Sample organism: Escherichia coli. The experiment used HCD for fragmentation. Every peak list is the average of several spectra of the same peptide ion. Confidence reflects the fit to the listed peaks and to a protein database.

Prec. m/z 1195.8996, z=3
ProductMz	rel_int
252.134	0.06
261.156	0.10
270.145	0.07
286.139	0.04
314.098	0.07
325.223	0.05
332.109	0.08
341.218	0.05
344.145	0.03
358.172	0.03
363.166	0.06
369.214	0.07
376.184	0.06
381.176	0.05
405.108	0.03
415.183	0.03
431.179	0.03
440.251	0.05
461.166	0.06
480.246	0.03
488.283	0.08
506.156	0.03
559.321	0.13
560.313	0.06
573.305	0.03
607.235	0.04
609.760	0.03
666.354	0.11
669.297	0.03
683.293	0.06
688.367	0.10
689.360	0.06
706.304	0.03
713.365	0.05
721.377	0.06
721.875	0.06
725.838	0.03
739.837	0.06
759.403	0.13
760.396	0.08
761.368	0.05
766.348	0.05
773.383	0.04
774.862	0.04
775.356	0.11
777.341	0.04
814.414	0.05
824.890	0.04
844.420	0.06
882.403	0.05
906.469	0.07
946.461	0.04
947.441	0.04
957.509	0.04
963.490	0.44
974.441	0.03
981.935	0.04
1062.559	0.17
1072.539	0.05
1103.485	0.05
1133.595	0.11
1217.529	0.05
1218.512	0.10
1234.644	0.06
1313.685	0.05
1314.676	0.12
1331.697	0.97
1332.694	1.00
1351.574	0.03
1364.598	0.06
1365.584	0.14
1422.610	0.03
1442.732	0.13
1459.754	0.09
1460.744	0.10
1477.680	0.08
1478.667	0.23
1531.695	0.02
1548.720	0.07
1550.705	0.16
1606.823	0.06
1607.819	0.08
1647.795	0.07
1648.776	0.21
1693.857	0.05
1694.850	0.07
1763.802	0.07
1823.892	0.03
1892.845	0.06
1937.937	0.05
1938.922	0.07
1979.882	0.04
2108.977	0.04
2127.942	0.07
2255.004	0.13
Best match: KPVN(+0.98)SWTC(+57.02)EDFLAVDESFQPTAVGFAEALNNK
Reliability: 99%
Other possibilities: n/a
Modified residues: deamidation on N4 and carbamidomethylation on C8; Theoretical neutral mass: 3584.6770 Da; Intensity explained: 83%; Backbone bonds with an ion: 26 of 31; Source protein: Acid stress chaperone HdeA (hdeA, P0AES9); Species: Escherichia coli; Residues the ladder does not order: K1-V3, S5-W6, L29-N30, N31-K32
Marked peaks: 252.13 int. PTA-H2O, 261.16 y2+, 270.15 int. PTA, 286.14 int. AVD, 314.10 int. DES-H2O, 325.22 b3+, 332.11 int. DES, 344.15 int. VDE, 358.17 y3-NH3+, 363.17 int. SFQ, 369.21 int. PTAV, 376.18 int. DFL, 405.11 int. C(+57.02)ED, 415.18 int. AVDE, 431.18 int. VDES, 440.25 b4+, 488.28 y4+, 506.16 int. TC(+57.02)ED, 559.32 y5+, 573.31 int. PTAVGF, 609.76 b10++, 666.35 y13++, 683.29 b11++, 688.37 y6+, 689.36 y6+ iso1, 713.37 b6+, 721.38 y14-H2O++, 721.88 y14-NH3++, 739.84 b12++, 759.40 y7+, 760.40 y7+ iso1, 766.35 b13-H2O++, 775.36 b13++, 814.41 b7+, 824.89 b14++, 882.40 b15++, 906.47 y8+, 946.46 y9-NH3+, 963.49 y9+, 974.44 b8+, 981.94 b17-NH3++, 1062.56 y10+, 1103.49 b9+, 1133.60 y11+, 1218.51 b10+, 1234.64 y12+, 1313.69 y13-H2O+, 1314.68 y13-NH3+, 1331.70 y13+, 1332.69 y13+ iso1, 1365.58 b11+, 1442.73 y14-NH3+, 1459.75 y14+, 1460.74 y14+ iso1, 1478.67 b12+, 1531.70 b13-H2O+, 1606.82 y15+, 1607.82 y15+ iso1, 1648.78 b14+, 1693.86 y16+, 1694.85 y16+ iso1, 1763.80 b15+, 1892.85 b16+, 1937.94 y18+, 1938.92 y18+ iso1, 1979.88 b17+, 2255.00 b19+